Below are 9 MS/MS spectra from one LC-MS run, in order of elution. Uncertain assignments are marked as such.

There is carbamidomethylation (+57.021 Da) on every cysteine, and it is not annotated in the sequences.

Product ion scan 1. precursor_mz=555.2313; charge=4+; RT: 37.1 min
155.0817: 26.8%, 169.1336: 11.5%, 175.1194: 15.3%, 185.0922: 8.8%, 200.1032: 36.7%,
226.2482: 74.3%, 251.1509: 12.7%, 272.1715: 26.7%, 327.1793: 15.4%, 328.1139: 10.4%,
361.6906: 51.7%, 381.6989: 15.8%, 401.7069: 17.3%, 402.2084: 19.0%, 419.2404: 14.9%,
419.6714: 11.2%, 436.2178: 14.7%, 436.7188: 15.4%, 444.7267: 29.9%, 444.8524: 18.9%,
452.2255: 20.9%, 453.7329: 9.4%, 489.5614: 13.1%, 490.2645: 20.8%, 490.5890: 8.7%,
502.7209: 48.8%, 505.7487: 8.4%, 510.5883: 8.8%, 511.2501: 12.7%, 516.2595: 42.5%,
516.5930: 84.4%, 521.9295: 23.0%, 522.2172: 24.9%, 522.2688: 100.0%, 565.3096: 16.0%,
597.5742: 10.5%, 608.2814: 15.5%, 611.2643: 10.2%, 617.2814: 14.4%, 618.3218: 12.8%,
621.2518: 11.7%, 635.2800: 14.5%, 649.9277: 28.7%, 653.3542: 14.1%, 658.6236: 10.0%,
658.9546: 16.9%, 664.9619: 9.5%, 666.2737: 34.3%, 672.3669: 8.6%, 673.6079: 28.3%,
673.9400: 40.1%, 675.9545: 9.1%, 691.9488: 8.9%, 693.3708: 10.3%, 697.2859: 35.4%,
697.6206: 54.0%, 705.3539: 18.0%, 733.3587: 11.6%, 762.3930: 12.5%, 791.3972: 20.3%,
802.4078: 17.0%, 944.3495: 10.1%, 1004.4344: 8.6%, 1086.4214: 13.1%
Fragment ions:
m/z 175.1194: y1
m/z 200.1032: b3
m/z 272.1715: y2
m/z 327.1793: y5^2
m/z 328.1139: internal-PDD
m/z 361.6906: y6-H3PO4^2
m/z 419.2404: y3
m/z 453.7329: y8-H3PO4^2
m/z 502.7209: y8^2
m/z 511.2501: y9-H3PO4^2
m/z 617.2814: y11-H3PO4^2
m/z 649.9277: y17^3
m/z 653.3542: y5
m/z 666.2737: y11^2
m/z 673.6079: y18^3
m/z 673.9400: y18^3 isotope
m/z 697.2859: y19^3
m/z 697.6206: y19^3 isotope
m/z 1004.4344: y8
Candidate: GAAASAHM(+15.99)SSPDDPSS(+79.97)PHFPR [95%]

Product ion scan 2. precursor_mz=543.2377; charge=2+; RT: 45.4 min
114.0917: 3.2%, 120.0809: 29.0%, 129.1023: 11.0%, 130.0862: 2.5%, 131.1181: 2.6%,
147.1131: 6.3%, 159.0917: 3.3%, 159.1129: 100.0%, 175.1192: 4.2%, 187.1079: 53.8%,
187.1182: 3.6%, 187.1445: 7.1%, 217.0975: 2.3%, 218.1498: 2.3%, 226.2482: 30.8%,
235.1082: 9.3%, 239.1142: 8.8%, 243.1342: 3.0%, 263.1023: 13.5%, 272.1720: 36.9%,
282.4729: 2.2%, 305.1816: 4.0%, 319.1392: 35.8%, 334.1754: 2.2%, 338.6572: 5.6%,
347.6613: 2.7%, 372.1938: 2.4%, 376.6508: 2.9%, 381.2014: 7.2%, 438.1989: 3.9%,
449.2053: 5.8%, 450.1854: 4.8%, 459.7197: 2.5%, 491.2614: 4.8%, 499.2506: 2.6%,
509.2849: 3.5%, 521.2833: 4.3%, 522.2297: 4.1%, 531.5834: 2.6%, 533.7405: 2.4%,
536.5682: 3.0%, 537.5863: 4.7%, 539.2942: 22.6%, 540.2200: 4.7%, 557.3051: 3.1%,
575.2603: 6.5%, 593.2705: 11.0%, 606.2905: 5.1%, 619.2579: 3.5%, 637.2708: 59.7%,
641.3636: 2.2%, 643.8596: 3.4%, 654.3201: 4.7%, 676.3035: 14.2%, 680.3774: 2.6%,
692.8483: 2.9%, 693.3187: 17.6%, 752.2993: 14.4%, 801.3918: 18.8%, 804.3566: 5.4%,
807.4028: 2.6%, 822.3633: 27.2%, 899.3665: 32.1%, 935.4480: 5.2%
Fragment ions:
m/z 120.0809: immonium F
m/z 159.1129: a2
m/z 175.1192: y1
m/z 187.1079: b2
m/z 235.1082: internal-FD-CO
m/z 263.1023: internal-FD
m/z 272.1720: y2
m/z 319.1392: y5^2
m/z 334.1754: b3
m/z 376.6508: y6^2
m/z 449.2053: b4
m/z 450.1854: y7^2
m/z 539.2942: y5-H3PO4
m/z 540.2200: y4
m/z 619.2579: y5-H2O
m/z 637.2708: y5
m/z 654.3201: y6-H3PO4
m/z 752.2993: y6
m/z 801.3918: y7-H3PO4
m/z 899.3665: y7
Candidate: SVFDPST(+79.97)PR [80%] / SVFDPS(+79.97)TPR [15%]
The peaks do not settle the modification site.
Probable second peptide in the scan: HTPEGATLESDWSAK (3+, m/z 543.59): y1 147.1131, y2 218.1498, b2 239.1142, y3 305.1816, y4 491.2614, b5 522.2297, b6 593.2705, y5 606.2905, y6 693.3187, b8 807.4028, y7 822.3633, y8 935.4480

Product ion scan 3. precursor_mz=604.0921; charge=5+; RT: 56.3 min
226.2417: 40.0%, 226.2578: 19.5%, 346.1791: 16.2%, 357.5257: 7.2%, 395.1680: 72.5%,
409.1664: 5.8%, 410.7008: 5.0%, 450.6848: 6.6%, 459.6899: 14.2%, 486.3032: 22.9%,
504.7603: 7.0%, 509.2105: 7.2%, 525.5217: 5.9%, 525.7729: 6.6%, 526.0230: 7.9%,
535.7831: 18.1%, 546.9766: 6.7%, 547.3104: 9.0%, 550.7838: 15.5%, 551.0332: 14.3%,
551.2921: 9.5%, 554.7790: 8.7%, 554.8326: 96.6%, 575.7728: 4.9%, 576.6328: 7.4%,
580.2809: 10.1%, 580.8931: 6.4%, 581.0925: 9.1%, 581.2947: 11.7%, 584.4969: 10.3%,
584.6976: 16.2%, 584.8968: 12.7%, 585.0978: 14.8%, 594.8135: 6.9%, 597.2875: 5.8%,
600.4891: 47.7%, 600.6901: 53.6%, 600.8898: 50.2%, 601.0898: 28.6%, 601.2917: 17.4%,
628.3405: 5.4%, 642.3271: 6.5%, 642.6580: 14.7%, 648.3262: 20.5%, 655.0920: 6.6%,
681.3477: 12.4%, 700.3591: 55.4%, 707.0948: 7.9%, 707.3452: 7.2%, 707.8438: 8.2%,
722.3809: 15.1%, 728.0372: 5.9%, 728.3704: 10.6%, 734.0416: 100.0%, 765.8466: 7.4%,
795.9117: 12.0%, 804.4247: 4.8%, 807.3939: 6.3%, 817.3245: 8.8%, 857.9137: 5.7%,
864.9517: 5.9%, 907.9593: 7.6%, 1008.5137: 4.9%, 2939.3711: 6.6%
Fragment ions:
m/z 357.5257: y9^3
m/z 409.1664: b7^2
m/z 410.7008: b8-H3PO4^2
m/z 450.6848: b8-H2O^2
m/z 459.6899: b8^2
m/z 486.3032: y4
m/z 509.2105: b5-H3PO4
m/z 535.7831: y9^2
m/z 576.6328: y15^3
m/z 584.4969: precursor-H3PO4^5
m/z 584.6976: precursor-H3PO4^5 isotope
m/z 584.8968: precursor-H3PO4^5 2nd isotope
m/z 585.0978: precursor-H3PO4^5 3rd isotope
m/z 600.4891: precursor-H2O^5
m/z 600.6901: precursor-NH3^5
m/z 600.8898: precursor-NH3^5 isotope
m/z 601.0898: precursor-NH3^5 2nd isotope
m/z 601.2917: precursor-NH3^5 3rd isotope
m/z 628.3405: y11^2
m/z 648.3262: y17^3
m/z 681.3477: y18^3
m/z 700.3591: y19^3
m/z 722.3809: y13^2
m/z 734.0416: y20^3
m/z 795.9117: y14^2
m/z 817.3245: b7
m/z 907.9593: y16^2
Candidate: SSQHS(+79.97)PLTGVQSHFSTGKPSERDPLTR [60%] / SS(+79.97)QHSPLTGVQSHFSTGKPSERDPLTR [15%] / S(+79.97)SQHSPLTGVQSHFSTGKPSERDPLTR [15%]
The peaks do not settle the modification site.

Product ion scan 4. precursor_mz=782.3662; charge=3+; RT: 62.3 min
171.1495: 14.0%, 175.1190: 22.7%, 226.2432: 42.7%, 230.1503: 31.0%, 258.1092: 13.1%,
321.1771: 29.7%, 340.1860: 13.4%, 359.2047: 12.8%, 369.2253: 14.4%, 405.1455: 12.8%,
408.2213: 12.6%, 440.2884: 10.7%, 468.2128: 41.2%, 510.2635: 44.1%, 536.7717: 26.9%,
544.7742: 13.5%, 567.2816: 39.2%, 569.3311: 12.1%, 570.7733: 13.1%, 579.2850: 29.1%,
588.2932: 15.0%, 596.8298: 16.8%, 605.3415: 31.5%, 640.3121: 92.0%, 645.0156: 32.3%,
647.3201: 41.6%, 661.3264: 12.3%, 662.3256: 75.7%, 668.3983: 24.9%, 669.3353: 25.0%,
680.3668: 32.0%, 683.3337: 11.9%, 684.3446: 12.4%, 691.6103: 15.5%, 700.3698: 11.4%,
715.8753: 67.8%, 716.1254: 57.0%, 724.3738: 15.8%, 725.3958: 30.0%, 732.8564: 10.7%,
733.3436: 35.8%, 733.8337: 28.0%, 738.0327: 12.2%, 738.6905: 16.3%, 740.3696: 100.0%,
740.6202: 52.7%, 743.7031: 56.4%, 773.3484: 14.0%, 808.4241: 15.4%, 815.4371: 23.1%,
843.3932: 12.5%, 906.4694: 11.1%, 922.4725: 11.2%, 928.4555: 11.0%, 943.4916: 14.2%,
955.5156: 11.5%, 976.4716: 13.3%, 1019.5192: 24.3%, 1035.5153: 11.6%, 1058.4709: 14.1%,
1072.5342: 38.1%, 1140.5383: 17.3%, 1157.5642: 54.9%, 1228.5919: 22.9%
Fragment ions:
m/z 230.1503: b2
m/z 321.1771: y3
m/z 340.1860: internal-PLE
m/z 405.1455: internal-M(+15.99)QE
m/z 408.2213: b7^2
m/z 440.2884: b4
m/z 468.2128: y4
m/z 510.2635: y9^2
m/z 536.7717: b9^2
m/z 544.7742: y10-H3PO4^2
m/z 567.2816: y5
m/z 569.3311: b5
m/z 588.2932: y11-H3PO4^2
m/z 668.3983: b6
m/z 680.3668: y6
m/z 808.4241: y7
m/z 815.4371: b7
m/z 922.4725: y8
m/z 943.4916: b8
m/z 955.5156: y9-CH4SO
m/z 1019.5192: y9
m/z 1058.4709: y18^2
m/z 1072.5342: b9
m/z 1228.5919: b11-H3PO4
Candidate: KTPLEVM(+15.99)QESS(+79.97)PNQLVM(+15.99)SSK [95%]

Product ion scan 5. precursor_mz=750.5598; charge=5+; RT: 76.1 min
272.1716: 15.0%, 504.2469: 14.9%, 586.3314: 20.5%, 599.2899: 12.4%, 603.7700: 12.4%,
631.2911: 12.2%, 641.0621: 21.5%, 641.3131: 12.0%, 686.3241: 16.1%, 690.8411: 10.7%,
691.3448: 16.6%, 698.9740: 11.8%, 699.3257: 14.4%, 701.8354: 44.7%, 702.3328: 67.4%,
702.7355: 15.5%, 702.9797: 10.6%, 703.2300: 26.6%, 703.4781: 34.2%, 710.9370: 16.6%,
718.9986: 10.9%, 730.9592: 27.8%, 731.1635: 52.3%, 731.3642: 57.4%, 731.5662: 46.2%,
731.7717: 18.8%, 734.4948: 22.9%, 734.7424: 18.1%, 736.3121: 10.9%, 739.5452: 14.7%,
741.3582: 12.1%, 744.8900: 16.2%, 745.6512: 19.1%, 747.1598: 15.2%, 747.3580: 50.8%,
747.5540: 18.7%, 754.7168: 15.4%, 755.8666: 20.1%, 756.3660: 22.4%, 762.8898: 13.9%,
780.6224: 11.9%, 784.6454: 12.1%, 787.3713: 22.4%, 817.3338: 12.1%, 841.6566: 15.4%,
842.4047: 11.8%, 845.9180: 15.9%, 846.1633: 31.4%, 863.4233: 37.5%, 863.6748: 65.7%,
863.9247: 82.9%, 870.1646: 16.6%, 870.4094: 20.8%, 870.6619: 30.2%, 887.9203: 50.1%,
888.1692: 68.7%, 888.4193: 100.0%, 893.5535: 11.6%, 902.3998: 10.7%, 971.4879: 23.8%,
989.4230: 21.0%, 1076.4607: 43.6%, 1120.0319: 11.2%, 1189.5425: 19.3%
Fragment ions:
m/z 504.2469: y14^3
m/z 599.2899: y5
m/z 686.3241: y6
m/z 699.3257: y13^2
m/z 730.9592: precursor-H3PO4^5
m/z 731.1635: precursor-H3PO4^5 isotope
m/z 731.3642: precursor-H3PO4^5 2nd isotope
m/z 731.5662: precursor-H3PO4^5 3rd isotope
m/z 741.3582: b7-H3PO4
m/z 747.1598: precursor-NH3^5
m/z 747.3580: y14-NH3^2
m/z 755.8666: y14^2
m/z 756.3660: y14^2 isotope
m/z 787.3713: y7
m/z 902.3998: y8
m/z 989.4230: y9
m/z 1076.4607: y10
m/z 1120.0319: b20^2
m/z 1189.5425: y11
Candidate: S(+79.97)IADMIQRPHSAGNRPIAQDIHAISSDTSSEHAR [80%] / SIADMIQRPHS(+79.97)AGNRPIAQDIHAISSDTSSEHAR [10%]
The peaks do not settle the modification site.

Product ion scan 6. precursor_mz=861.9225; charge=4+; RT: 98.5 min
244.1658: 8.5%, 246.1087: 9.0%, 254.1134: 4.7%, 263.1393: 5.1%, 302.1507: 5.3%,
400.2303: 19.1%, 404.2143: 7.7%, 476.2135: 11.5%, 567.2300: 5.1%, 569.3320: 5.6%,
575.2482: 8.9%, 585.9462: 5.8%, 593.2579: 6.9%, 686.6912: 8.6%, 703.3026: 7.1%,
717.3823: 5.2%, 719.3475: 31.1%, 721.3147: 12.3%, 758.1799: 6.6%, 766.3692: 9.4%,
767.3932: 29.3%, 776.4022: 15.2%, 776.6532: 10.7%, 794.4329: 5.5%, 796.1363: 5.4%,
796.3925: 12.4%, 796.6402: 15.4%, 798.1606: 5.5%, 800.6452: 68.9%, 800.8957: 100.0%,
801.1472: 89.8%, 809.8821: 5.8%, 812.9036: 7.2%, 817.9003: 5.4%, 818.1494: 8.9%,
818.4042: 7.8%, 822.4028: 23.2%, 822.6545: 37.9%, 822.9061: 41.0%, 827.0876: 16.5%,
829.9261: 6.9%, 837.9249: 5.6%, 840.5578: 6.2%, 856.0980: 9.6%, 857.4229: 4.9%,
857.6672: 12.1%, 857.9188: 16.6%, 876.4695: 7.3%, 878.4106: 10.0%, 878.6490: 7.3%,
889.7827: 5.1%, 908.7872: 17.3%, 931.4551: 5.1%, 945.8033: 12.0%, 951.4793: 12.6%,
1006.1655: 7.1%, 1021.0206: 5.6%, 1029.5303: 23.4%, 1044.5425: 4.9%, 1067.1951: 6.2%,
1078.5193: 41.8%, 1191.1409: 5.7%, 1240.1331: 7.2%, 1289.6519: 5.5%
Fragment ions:
m/z 246.1087: b3
m/z 302.1507: internal-PGF
m/z 400.2303: y3
m/z 476.2135: internal-PSYQ
m/z 567.2300: y4
m/z 575.2482: b6-H2O
m/z 585.9462: y16^3
m/z 593.2579: b6
m/z 703.3026: b7-H2O
m/z 717.3823: y14-H3PO4^2
m/z 719.3475: y20^3
m/z 721.3147: b7
m/z 766.3692: y14^2
m/z 800.6452: y30^4
m/z 800.8957: y30^4 isotope
m/z 801.1472: y30^4 2nd isotope
m/z 809.8821: y15^2
m/z 822.4028: y31^4
m/z 822.6545: y31^4 isotope
m/z 822.9061: y31^4 2nd isotope
m/z 827.0876: y23^3
m/z 856.0980: y24^3
m/z 857.4229: precursor-H2O^4
m/z 857.6672: precursor-NH3^4
m/z 857.9188: precursor-NH3^4 isotope
m/z 878.4106: y16^2
m/z 889.7827: y25^3
m/z 908.7872: y26^3
m/z 951.4793: y27^3
m/z 1029.5303: y20-H3PO4^2
m/z 1067.1951: y30^3
m/z 1078.5193: y20^2
m/z 1191.1409: y23-H3PO4^2
m/z 1240.1331: y23^2
m/z 1289.6519: b13
Candidate: SASPSYQGTSPLLPGFVHSPSISGVSSHLS(+79.97)PQR [85%]

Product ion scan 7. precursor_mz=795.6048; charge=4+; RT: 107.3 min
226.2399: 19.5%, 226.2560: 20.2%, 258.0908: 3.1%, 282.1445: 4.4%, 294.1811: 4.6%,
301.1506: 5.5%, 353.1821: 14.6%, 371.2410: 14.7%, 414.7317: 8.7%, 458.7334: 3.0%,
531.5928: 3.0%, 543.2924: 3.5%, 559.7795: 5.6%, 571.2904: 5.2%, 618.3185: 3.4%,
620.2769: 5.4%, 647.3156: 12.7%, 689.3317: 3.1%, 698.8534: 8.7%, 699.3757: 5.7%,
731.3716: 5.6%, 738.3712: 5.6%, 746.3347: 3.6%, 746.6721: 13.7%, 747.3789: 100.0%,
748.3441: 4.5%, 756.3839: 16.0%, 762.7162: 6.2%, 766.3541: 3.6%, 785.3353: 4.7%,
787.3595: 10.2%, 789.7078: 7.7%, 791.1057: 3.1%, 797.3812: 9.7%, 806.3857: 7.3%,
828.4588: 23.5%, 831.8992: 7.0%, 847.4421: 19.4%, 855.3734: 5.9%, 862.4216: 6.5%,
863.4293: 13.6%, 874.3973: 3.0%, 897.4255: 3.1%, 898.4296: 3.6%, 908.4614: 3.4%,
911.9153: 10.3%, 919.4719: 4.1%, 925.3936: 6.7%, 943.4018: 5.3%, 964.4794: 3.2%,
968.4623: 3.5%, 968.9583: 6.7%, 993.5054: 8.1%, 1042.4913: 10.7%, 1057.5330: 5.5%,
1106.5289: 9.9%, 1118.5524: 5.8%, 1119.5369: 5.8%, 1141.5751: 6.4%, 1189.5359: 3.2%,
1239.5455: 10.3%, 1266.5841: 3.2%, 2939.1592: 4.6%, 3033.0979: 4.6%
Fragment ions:
m/z 294.1811: y2
m/z 746.3347: y18^3
m/z 748.3441: y6-H2O
m/z 766.3541: y6
m/z 785.3353: b6
m/z 791.1057: precursor-H2O^4
m/z 831.8992: y14^2
m/z 862.4216: y7-NH3
m/z 897.4255: y15^2
m/z 925.3936: b8-H2O
m/z 943.4018: b8
m/z 1189.5359: y20-NH3^2
m/z 1266.5841: y10
Candidate: S(+79.97)RNTFVGTPCWMAPEVMQQLHGYDFK [65%] / SRNT(+79.97)FVGTPCWMAPEVMQQLHGYDFK [20%] / SRNTFVGT(+79.97)PCWMAPEVMQQLHGYDFK [5%]
The peaks do not settle the modification site.

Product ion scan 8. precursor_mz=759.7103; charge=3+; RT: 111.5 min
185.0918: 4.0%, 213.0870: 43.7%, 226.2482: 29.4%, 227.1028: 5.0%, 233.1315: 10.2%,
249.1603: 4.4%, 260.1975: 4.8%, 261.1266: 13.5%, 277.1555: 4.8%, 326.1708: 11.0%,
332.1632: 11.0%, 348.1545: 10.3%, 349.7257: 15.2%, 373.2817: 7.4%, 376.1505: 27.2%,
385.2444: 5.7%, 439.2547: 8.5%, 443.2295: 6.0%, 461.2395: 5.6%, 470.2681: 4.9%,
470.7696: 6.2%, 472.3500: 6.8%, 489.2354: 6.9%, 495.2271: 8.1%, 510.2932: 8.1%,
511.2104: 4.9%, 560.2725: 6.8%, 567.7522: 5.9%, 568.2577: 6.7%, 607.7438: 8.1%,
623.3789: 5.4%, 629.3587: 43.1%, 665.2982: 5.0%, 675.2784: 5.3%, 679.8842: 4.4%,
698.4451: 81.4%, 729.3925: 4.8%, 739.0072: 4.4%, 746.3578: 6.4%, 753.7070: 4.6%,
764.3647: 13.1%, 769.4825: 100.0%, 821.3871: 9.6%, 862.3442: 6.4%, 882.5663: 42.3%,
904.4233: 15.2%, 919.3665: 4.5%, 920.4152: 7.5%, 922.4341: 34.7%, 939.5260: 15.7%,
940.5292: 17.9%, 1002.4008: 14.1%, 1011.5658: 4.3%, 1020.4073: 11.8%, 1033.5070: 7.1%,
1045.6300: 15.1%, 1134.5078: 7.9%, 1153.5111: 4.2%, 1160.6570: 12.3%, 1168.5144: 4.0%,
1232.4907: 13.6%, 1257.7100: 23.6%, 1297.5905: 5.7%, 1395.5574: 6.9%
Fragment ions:
m/z 185.0918: internal-PD-CO
m/z 213.0870: internal-PD
m/z 227.1028: internal-PE
m/z 233.1315: a2
m/z 249.1603: internal-YI-CO
m/z 260.1975: y2
m/z 261.1266: b2
m/z 277.1555: internal-YI
m/z 326.1708: internal-PEV
m/z 332.1632: b3
m/z 349.7257: y6^2
m/z 373.2817: y3
m/z 376.1505: internal-PDY
m/z 385.2444: y7^2
m/z 439.2547: internal-PEVL
m/z 472.3500: y4
m/z 489.2354: internal-PDYI
m/z 495.2271: b4
m/z 560.2725: internal-PDYIA
m/z 629.3587: y11^2
m/z 665.2982: b6-H3PO4
m/z 679.8842: y12^2
m/z 698.4451: y6
m/z 753.7070: precursor-H2O^3
m/z 764.3647: b7-H3PO4
m/z 769.4825: y7
m/z 821.3871: b8-H3PO4
m/z 862.3442: b7
m/z 882.5663: y8
m/z 919.3665: b8
m/z 922.4341: b9-H3PO4
m/z 1002.4008: b9-H2O
m/z 1020.4073: b9
m/z 1045.6300: y9
m/z 1134.5078: b11-H3PO4
m/z 1160.6570: y10
m/z 1232.4907: b11
m/z 1257.7100: y11
m/z 1395.5574: b12
Candidate: M(+15.99)LAYS(+79.97)TVGTPDYIAPEVLLK [75%] / M(+15.99)LAYST(+79.97)VGTPDYIAPEVLLK [25%]
The peaks do not settle the modification site.

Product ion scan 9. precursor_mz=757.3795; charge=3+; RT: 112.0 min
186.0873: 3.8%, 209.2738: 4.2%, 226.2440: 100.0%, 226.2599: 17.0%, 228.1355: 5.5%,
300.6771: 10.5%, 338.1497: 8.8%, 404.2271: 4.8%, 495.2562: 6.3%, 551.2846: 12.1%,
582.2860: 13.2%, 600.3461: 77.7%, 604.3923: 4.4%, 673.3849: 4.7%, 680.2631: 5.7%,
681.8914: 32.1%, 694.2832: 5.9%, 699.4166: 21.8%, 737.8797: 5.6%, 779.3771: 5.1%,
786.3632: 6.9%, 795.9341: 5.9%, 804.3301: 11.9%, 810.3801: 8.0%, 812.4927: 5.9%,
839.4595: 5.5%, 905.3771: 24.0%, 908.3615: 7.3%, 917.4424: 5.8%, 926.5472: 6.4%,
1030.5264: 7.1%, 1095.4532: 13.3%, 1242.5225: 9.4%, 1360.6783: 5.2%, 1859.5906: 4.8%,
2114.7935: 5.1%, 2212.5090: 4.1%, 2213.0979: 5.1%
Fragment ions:
m/z 228.1355: internal-LN
m/z 300.6771: y6^2
m/z 404.2271: y4
m/z 495.2562: b6-H3PO4
m/z 551.2846: internal-PPELN
m/z 582.2860: b7-H3PO4
m/z 600.3461: y6
m/z 673.3849: y13-NH3^2
m/z 680.2631: b7
m/z 681.8914: y13^2
m/z 699.4166: y7
m/z 795.9341: y15^2
m/z 810.3801: b9-H3PO4
m/z 812.4927: y8
m/z 839.4595: y16^2
m/z 908.3615: b9
m/z 926.5472: y9
m/z 1360.6783: b14-H3PO4
Candidate: S(+79.97)ASGPLSPMPPELNIVPVATGR [50%] / SAS(+79.97)GPLSPMPPELNIVPVATGR [35%] / SASGPLS(+79.97)PMPPELNIVPVATGR [5%]
The peaks do not settle the modification site.

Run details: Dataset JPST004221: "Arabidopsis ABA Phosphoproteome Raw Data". The specimen is from Arabidopsis thaliana. The sample: strain: Col-0; genotype: wild type; material: shoot; treatment: abscisic acid (ABA); dose: 50 µM; time: 90 min; extract: phosphopeptide enrichment (HAMMOC). Proteins were subjected to digestion with trypsin. MS instrument: Q Exactive | fragmentation: HCD.